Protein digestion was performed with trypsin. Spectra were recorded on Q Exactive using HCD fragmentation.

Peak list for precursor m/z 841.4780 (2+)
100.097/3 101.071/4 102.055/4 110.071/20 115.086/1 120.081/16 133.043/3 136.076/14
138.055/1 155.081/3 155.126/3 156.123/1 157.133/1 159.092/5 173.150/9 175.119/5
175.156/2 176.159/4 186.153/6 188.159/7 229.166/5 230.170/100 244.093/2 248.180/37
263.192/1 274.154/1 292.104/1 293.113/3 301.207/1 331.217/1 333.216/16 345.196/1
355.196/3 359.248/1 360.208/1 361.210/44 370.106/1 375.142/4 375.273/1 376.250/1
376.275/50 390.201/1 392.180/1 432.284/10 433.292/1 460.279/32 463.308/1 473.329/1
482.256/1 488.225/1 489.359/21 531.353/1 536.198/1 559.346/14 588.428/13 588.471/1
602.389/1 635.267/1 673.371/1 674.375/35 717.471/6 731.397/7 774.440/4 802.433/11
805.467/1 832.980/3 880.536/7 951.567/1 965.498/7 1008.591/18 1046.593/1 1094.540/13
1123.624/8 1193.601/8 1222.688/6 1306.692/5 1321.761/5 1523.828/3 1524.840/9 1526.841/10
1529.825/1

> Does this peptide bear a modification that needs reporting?
Yes, it has a TMT 6/10/11-plex tag on the N-terminus and a TMT 6/10/11-plex tag on K11.

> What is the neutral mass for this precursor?
By the relation M = (m/z − 1.00728) × 2, M is 1680.941 Da.

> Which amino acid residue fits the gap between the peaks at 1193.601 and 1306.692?
Peak-to-peak difference 113.091; matches leucine or isoleucine (L/I), residue mass 113.084.

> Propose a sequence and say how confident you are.
(+229.16)-MVVDGAYEVIK(+229.16), probability 99%

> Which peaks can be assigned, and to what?
y1 = 376.28 | y2 = 489.36 | y3 = 588.43 | y4 = 717.47 | y5 = 880.54 | y6 = 951.57 | y7 = 1008.59 | y8 = 1123.62 | y9 = 1222.69 | y10 = 1321.76 | b1 = 361.21 | b2 = 460.28 | b3 = 559.35 | b4 = 674.38 | b5 = 731.40 | b6 = 802.43 | b7 = 965.50 | b8 = 1094.54 | b9 = 1193.60 | b10 = 1306.69 | y1-NH3 = 359.25 | a1 = 333.22 | a2 = 432.28 | a3 = 531.35 | a6 = 774.44 | internal DGA = 244.09 | internal YE = 293.11 | internal YEV = 392.18 | immonium E = 102.06 | immonium Y = 136.08 | tag ion = 230.17